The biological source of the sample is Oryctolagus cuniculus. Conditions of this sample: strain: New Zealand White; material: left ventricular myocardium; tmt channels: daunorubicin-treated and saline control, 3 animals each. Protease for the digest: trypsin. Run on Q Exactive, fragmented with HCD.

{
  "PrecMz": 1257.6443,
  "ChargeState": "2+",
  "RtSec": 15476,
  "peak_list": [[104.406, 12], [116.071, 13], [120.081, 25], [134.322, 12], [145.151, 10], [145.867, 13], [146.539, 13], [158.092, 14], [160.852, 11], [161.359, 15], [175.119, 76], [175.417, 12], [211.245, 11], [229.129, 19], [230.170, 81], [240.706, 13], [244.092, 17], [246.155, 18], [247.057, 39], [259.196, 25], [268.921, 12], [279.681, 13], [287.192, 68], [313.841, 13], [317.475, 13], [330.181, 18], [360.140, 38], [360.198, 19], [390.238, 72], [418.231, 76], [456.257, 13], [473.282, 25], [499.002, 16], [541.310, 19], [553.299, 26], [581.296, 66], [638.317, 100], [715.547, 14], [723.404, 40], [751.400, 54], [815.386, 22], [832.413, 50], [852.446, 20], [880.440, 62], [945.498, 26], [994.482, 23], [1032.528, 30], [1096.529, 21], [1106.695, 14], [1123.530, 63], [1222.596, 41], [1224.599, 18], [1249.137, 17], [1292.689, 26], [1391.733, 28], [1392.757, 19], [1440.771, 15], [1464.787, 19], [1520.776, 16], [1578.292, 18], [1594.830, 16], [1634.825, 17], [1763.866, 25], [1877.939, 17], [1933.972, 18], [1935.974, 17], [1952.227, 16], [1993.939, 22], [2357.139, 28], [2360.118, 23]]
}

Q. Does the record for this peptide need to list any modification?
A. Yes. On the peptide: a TMT 6/10/11-plex tag on the N-terminus and methylthio (MMTS) blocking on C15.

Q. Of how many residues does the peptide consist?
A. The peptide has 20 residues.

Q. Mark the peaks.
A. y1 +R = 175.119; y2 +A = 246.155; y3 +N = 360.198; y4 +L = 473.282; y7 +PC(mmts)I = 832.413; y8 +L = 945.498; y9 +S = 1032.528; y11 +FL = 1292.689; y12 +V = 1391.733; y13 +E = 1520.776; y14 +N = 1634.825; y15 +E = 1763.866; y17 +GI = 1933.972; b1 +(tmt)-G = 287.192; b2 +M = 418.231; b3 +Y = 581.296; b4 +G = 638.317; b5 +I = 751.400; b6 +E = 880.440; b7 +N = 994.482; b8 +E = 1123.530; b9 +V = 1222.596; y1-17 = 158.092; y2-17 = 229.129; y4-17 = 456.257; y7-17 = 815.386; a1 = 259.196; a2 = 390.238; a3 = 553.299; a5 = 723.404; a6 = 852.446; p-17^2 = 1249.137; int EN = 244.092; int PC(mmts) = 247.057; int LPC(mmts) = 360.140; immonium F = 120.081; cleaved tag = 230.170

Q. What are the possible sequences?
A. (tmt)-GMYGIENEVFLSLPC(mmts)ILNAR, 99%

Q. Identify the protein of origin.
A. L-lactate dehydrogenase (LDHB, A0A5F9DPL1), residues 280 to 299.

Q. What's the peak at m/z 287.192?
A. The signal at m/z 287.192 is annotated b1: the first residue (G), charge 1+.

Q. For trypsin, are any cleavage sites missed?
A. The peptide contains none.